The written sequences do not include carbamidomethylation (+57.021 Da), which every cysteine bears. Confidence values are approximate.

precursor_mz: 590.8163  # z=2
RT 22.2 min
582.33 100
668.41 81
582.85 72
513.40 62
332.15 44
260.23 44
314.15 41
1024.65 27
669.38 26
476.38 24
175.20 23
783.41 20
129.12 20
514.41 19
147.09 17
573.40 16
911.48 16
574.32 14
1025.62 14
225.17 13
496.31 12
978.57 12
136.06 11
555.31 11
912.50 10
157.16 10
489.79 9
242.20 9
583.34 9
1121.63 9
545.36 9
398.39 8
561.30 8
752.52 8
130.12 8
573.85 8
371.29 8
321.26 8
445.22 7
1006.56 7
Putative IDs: {"RLKDIGCYR": 0.99}
Error: -0.2 ppm
Intensity explained: 50%
Cleavages seen: 6 of 8
Protein: Uncharacterized protein (CHLRE_12g493950v5, A8JDP6)
Species: Chlamydomonas reinhardtii
Measured neutral mass: 1179.618 Da
Order not shown by the fragments: G6-Y8
Fragment assignments: y(5) (668.41), b(4) (513.40), b(5)++ (314.15), y(8) (1024.65), y(5) isotope (669.38), y(1) (175.20), y(6) (783.41), a(1) (129.12), b(4) isotope (514.41), y(7) (911.48), y(8) isotope (1025.62), b(4)-NH3 (496.31), a(8) (978.57), Imm-Y (136.06), y(4) (555.31), y(7) isotope (912.50), y(1)-H2O (157.16), a(2) (242.20), b(3) (398.39), y(2)-NH3 (321.26)

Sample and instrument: Biological source: Chlamydomonas reinhardtii. Conditions of this sample: material: cells; genotype: expressing Venus-3xFLAG-tagged chloroplast protein; treatment: anti-FLAG affinity purification; medium: TP medium, air bubbling, 150 umol photons m-2 s-1 light; extract: FLAG pull-down eluate, in-gel tryptic digest. Protease: trypsin. Mass spectrometer: Orbitrap Fusion Lumos. Low-resolution MS/MS; allow 0.5 m/z on fragment masses.